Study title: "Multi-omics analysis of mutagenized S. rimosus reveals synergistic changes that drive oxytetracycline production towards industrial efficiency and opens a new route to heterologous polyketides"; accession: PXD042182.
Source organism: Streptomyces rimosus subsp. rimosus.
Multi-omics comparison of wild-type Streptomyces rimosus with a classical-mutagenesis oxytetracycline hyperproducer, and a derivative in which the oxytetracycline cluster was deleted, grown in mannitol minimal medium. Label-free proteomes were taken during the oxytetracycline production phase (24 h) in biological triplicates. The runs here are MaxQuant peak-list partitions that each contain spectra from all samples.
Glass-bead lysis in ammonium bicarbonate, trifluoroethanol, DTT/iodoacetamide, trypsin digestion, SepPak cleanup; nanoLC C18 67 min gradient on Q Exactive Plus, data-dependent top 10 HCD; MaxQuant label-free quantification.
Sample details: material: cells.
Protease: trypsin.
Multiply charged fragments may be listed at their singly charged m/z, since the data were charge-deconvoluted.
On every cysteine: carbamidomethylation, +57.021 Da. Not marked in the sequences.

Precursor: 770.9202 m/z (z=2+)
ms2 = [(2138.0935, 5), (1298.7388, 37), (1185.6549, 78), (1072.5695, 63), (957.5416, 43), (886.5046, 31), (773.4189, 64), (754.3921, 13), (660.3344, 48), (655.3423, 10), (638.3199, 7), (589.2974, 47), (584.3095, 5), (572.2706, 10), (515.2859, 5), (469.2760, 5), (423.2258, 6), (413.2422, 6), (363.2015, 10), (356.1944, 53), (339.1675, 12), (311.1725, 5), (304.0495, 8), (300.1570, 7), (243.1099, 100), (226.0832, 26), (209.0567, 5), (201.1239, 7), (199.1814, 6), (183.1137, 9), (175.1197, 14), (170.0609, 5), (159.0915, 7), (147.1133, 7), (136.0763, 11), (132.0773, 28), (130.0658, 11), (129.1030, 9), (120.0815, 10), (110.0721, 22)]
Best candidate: NQILDAILAPESTR, 99%
Modifications: none | Intensity explained: 79% | Cleavages seen: 10 of 13 | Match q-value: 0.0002 | Stretches of unproven order: N1-Q2, P10-E11, S12-T13
Peak identities: 175.12 = y1 | 226.08 = b2-NH3 | 243.11 = b2 | 300.16 = int LDA | 339.17 = b3-NH3 | 356.19 = b3 | 363.20 = y3 | 413.24 = int ILDA | 469.28 = b4 | 572.27 = y5-NH3 | 584.31 = b5 | 589.30 = y5 | 638.32 = b6-NH3 | 655.34 = b6 | 660.33 = y6 | 773.42 = y7 | 886.50 = y8 | 957.54 = y9 | 1072.57 = y10 | 1185.65 = y11 | 1298.74 = y12